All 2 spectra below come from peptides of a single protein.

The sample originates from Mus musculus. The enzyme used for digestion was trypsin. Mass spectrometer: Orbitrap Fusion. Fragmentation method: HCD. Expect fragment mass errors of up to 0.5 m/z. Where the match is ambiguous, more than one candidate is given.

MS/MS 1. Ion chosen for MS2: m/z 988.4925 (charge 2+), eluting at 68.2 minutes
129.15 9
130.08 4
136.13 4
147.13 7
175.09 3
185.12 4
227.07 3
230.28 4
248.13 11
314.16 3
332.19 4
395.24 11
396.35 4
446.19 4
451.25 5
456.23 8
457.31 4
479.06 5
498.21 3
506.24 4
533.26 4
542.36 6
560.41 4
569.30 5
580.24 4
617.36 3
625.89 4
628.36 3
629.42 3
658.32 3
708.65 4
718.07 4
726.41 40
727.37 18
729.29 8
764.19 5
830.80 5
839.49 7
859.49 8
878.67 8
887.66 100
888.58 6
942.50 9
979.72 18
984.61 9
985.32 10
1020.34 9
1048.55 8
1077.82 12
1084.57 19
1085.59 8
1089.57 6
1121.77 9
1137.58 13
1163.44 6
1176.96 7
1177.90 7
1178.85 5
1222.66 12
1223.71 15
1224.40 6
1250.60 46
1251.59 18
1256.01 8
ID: SDSRSPGSISYLPSFFTK (prob. 99%)
Matched peaks:
129.15 9 y1-18
130.08 4 none
136.13 4 imm(Y)
147.13 7 y1
175.09 3 a2
185.12 4 b2-18
227.07 3 none
230.28 4 none
248.13 11 y2
314.16 3 none
332.19 4 none
395.24 11 y3
396.35 4 y3 M+1
446.19 4 b4
451.25 5 none
456.23 8 none
457.31 4 none
479.06 5 none
498.21 3 none
506.24 4 none
533.26 4 b5
542.36 6 y4
560.41 4 none
569.30 5 none
580.24 4 none
617.36 3 none
625.89 4 none
628.36 3 none
629.42 3 y5
658.32 3 none
708.65 4 none
718.07 4 none
726.41 40 y6
727.37 18 y6 M+1
729.29 8 none
764.19 5 none
830.80 5 none
839.49 7 y7
859.49 8 a9
878.67 8 y16-18^2
887.66 100 y16^2
888.58 6 none
942.50 9 none
979.72 18 precursor-18^2
984.61 9 y8-18
985.32 10 none
1020.34 9 none
1048.55 8 none
1077.82 12 none
1084.57 19 none
1085.59 8 none
1089.57 6 y9
1121.77 9 none
1137.58 13 b11
1163.44 6 none
1176.96 7 none
1177.90 7 none
1178.85 5 none
1222.66 12 a12
1223.71 15 none
1224.40 6 none
1250.60 46 b12
1251.59 18 b12 M+1
1256.01 8 none

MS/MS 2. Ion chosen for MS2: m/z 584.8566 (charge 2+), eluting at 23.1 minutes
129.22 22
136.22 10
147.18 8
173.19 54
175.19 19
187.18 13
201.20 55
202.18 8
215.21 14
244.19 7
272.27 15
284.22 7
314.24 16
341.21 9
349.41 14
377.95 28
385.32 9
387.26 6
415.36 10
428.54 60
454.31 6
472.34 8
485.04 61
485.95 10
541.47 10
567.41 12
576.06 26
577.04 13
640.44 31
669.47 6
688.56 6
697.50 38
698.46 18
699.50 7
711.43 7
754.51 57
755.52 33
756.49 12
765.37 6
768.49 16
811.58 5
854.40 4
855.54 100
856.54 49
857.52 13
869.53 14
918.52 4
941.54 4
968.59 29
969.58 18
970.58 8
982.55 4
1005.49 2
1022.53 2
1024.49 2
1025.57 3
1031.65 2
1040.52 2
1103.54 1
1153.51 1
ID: SLITGPSKLPR (prob. 99%)
Matched peaks:
129.22 22 none
136.22 10 none
147.18 8 none
173.19 54 a2
175.19 19 y1
187.18 13 none
201.20 55 b2
202.18 8 none
215.21 14 none
244.19 7 none
272.27 15 y2
284.22 7 none
314.24 16 b3
341.21 9 none
349.41 14 y6^2
377.95 28 y7^2
385.32 9 y3
387.26 6 a4
415.36 10 b4
428.54 60 y8^2
454.31 6 b5-18
472.34 8 b5
485.04 61 y9^2
485.95 10 none
541.47 10 y10^2 or a6
567.41 12 none
576.06 26 precursor-18^2
577.04 13 none
640.44 31 none
669.47 6 none
688.56 6 none
697.50 38 y6
698.46 18 y6 M+1
699.50 7 none
711.43 7 none
754.51 57 y7
755.52 33 y7 M+1
756.49 12 none
765.37 6 none
768.49 16 none
811.58 5 none
854.40 4 none
855.54 100 y8
856.54 49 y8 M+1
857.52 13 none
869.53 14 none
918.52 4 none
941.54 4 none
968.59 29 y9
969.58 18 y9 M+1
970.58 8 none
982.55 4 none
1005.49 2 none
1022.53 2 none
1024.49 2 none
1025.57 3 none
1031.65 2 none
1040.52 2 none
1103.54 1 none
1153.51 1 none

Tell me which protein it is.
Nuclear receptor corepressor 1 (Ncor1, Q60974).